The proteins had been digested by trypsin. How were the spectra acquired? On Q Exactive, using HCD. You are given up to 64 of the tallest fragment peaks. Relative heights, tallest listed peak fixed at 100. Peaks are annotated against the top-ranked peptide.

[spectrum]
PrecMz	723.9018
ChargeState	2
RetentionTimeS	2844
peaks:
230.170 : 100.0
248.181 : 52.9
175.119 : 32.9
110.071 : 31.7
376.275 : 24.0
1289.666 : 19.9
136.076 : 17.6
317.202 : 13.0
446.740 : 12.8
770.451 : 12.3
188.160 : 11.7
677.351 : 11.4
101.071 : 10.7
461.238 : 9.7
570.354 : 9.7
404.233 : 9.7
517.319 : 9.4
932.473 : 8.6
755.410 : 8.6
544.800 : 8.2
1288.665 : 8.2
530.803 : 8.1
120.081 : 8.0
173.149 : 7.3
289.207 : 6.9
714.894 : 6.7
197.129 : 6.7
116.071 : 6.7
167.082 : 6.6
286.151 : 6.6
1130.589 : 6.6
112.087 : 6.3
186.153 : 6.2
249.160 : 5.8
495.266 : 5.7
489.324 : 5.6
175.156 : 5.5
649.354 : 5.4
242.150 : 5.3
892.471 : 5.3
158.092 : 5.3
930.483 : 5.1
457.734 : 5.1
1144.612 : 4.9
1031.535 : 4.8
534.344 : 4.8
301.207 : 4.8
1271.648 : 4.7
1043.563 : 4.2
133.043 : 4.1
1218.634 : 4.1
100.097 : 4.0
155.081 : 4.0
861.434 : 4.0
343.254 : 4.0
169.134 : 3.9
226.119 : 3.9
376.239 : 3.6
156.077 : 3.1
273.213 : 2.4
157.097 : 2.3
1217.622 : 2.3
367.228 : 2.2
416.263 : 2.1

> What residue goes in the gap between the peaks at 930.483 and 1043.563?
With a residue mass of 113.084, leucine or isoleucine (L/I) matches the gap of 113.080.

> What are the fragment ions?
230.17 [cleaved tag] | 175.12 [y1] | 317.20 [b1] | 770.45 [y7] | 677.35 [b4] | 101.07 [immonium Q] | 404.23 [b2] | 517.32 [b3] | 932.47 [b7] | 289.21 [a1] | 714.89 [parent-H2O^2+] | 286.15 [y2-NH3] | 1130.59 [y10] | 112.09 [immonium R-NH3] | 489.32 [a3] | 649.35 [a4] | 158.09 [y1-NH3] | 930.48 [y8] | 1144.61 [b9] | 1031.54 [b8] | 1043.56 [y9] | 133.04 [immonium C(cam)] | 861.43 [b6] | 376.24 [a2] | 416.26 [y3]

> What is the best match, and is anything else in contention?
[TMT6plex]-SSLC[Carbamidomethyl]PSAVLQR [firm]

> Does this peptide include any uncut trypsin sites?
Count: 0.

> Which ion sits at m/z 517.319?
m/z 517.319 is identified as b3, representing the first 3 residues (SSL), charge 1+.

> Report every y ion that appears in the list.
y1, y3, y7, y8, y9 and y10.

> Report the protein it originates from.
Cullin-associated and neddylation-dissociated 1 (CAND2, A0A669CBB5), residues 1142 to 1152.